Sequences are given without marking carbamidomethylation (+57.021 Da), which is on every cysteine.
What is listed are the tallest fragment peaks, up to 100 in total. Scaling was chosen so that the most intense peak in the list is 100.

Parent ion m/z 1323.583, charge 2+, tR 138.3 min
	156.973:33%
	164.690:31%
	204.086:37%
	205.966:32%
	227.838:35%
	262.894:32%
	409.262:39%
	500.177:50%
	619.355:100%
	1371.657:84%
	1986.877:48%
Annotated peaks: y5 619.355; y11 1371.657
Top hit: MQNWTPDECIPEFYTDPSIFR
ID confidence: 60%
Also possible: nothing close
Neutral mass: 2645.151 Da

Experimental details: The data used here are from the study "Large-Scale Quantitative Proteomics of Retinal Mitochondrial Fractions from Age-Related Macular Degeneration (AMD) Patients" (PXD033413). Source species: Homo sapiens. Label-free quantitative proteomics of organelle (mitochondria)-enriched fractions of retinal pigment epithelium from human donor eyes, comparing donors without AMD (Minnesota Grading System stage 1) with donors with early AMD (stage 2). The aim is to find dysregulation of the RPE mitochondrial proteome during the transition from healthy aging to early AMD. Experimental condition: material: retinal pigment epithelium, organelle-enriched fraction; clinical group: no AMD (Minnesota Grading System stage 1). The proteins were cleaved with trypsin. Mass spectrometer: Orbitrap Fusion Lumos.